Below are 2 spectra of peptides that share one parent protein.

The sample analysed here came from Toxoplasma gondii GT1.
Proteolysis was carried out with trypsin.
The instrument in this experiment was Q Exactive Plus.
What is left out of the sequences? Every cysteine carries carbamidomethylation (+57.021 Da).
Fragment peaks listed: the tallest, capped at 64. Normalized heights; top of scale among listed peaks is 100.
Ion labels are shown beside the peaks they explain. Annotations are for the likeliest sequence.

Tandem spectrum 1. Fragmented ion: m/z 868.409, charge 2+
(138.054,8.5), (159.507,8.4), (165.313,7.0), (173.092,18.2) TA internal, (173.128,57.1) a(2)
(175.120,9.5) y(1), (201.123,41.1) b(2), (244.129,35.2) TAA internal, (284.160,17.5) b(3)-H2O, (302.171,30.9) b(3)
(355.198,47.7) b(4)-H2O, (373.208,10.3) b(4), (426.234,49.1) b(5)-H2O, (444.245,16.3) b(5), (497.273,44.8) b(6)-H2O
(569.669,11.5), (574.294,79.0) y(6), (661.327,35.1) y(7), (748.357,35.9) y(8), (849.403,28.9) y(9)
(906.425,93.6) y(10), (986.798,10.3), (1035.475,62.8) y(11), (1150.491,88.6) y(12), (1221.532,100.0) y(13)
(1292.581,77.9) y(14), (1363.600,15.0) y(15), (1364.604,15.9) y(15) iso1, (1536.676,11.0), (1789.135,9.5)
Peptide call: TVTAAAADEGTSSPASGSR (0.99)

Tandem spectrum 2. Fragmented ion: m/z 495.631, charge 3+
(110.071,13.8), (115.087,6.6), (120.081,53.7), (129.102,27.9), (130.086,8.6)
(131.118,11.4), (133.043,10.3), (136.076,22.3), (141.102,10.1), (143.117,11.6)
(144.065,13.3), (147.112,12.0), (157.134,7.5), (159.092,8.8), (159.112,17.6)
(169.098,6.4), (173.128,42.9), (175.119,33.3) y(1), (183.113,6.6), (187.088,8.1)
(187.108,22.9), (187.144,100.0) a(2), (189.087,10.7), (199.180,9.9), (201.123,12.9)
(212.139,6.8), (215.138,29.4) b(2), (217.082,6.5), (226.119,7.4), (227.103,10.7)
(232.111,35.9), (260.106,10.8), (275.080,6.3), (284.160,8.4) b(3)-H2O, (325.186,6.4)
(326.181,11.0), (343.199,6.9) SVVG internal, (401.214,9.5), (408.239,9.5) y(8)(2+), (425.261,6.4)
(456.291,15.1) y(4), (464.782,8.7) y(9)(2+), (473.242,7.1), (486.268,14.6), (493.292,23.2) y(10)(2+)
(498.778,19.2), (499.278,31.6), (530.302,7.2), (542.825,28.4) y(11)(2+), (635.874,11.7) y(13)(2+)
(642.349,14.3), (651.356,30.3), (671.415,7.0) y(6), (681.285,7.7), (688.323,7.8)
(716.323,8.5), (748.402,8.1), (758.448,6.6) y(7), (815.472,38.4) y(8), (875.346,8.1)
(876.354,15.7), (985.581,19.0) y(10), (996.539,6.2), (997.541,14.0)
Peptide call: TLSVVGIGSSKPLAR (0.99)

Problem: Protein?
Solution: AAA family protein (TGGT1_211690, S7UKM4).